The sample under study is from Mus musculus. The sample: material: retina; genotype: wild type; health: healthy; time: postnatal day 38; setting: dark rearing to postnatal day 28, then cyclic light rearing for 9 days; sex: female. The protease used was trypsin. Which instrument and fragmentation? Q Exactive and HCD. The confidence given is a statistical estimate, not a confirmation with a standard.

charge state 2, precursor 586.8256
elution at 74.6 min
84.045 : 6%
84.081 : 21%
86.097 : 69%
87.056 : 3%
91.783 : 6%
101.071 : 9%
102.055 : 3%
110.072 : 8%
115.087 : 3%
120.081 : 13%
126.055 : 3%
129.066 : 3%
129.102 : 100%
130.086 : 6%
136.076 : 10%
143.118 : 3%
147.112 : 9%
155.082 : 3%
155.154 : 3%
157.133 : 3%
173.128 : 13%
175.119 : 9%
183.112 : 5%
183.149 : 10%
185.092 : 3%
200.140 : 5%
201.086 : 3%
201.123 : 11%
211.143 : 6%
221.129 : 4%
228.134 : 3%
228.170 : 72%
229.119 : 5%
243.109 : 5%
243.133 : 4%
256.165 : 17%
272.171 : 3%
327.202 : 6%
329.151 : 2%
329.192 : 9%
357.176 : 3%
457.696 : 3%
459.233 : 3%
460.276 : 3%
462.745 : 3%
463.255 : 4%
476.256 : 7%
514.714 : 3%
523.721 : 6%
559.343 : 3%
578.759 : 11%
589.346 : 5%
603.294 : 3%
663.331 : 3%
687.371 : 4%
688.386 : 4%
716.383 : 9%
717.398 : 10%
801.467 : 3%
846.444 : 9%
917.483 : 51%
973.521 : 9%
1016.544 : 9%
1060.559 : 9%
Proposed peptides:
1) [Carbamidomethyl]-VVAEQLFGPR - good
PTMs: carbamidomethylation on the N-terminus
Formula: C53H85N15O15
Bonds covered: 9 of 9
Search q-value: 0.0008
Protein: Retinaldehyde-binding protein 1 (Rlbp1, Q9Z275)
Position in protein: 300-309
Protein's organism: Mus musculus
Precursor neutral mass: 1171.637 Da
Order not fixed by the main ion series: none
Matched peaks: 84.05 imm E-H2O; 86.10 imm L/I; 101.07 imm Q; 102.06 imm E; 120.08 imm F; 129.10 a1; 155.08 internal-GP; 175.12 y1; 201.09 internal-AE; 228.17 a2; 256.17 b2; 272.17 y2; 327.20 b3; 329.19 y3; 459.23 y4-NH3; 476.26 y4; 589.35 y5; 717.40 y6; 846.44 y7; 917.48 y8; 1016.54 y9